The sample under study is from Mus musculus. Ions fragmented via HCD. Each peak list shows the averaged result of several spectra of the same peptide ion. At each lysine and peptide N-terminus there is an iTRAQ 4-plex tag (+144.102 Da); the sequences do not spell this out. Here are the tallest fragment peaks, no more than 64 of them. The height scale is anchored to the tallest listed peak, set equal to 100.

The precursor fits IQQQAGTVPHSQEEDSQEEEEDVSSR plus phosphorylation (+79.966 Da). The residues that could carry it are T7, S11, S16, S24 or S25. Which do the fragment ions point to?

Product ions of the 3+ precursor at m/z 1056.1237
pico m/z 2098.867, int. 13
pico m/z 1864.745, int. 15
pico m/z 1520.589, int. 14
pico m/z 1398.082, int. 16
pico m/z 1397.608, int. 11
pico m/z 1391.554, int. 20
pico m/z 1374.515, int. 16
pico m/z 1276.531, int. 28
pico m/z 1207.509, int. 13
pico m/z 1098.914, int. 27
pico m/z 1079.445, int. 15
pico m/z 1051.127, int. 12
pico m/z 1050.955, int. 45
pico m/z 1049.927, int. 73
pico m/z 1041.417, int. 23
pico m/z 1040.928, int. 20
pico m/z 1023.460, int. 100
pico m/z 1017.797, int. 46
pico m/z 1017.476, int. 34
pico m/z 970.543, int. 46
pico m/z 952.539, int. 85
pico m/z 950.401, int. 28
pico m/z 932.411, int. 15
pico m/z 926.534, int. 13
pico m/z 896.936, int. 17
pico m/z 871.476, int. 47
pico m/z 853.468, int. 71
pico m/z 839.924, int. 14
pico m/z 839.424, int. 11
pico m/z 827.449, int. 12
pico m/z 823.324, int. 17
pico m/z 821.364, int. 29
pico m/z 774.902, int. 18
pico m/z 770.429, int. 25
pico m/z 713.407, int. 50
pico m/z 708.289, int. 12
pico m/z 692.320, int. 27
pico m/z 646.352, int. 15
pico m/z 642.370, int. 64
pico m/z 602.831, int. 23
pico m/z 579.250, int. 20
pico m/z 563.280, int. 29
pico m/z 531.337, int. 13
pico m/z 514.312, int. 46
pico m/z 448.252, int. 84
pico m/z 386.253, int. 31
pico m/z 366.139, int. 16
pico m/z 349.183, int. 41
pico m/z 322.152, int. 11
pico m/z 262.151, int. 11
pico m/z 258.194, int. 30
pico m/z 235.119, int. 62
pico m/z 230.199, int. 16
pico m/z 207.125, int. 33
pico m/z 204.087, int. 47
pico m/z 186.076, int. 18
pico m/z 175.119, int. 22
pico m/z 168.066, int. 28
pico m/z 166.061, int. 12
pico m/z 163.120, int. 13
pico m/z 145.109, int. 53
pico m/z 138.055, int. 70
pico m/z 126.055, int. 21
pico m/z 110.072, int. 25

Agreement with b13^2 at 774.902, b15^2 at 896.936 and y11 at 1374.515 is found for S16 but not for S11. Looking at y3 at 349.183, y4 at 448.252 and y7 at 821.364, the match is with S16, not with S24. Fits S16, not T7: b7 at 871.476, b8 at 970.543 and y18^2 at 1098.914. The modified site is S16, giving IQQQAGTVPHSQEEDS(ph)QEEEEDVSSR.

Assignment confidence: confident
Matched peaks:
imm(H) 110.072
whole tag 145.109
y1 175.119
int. PH-CO 207.125
a1 230.199
int. PH 235.119
b1 258.194
y2 262.151
int. PHS 322.152
y3 349.183
b2 386.253
y4 448.252
b3 514.312
y5 563.280
int. PHSQE 579.250
b10^2 602.831
b4 642.370
b11^2 646.352
y6 692.320
int. PHSQEE 708.289
b5 713.407
b6 770.429
b13^2 774.902
y7 821.364
b14^2 839.424
b14^2 isotope 839.924
b7-H2O 853.468
b7 871.476
b15^2 896.936
y8 950.401
b8-H2O 952.539
b8 970.543
precursor-H3PO4^3 1023.460
y18-H3PO4^2 1049.927
y9 1079.445
y18^2 1098.914
y10 1207.509
y11-H3PO4 1276.531
y11 1374.515
y12-H3PO4 1391.554
y13-H3PO4 1520.589
y16-H3PO4 1864.745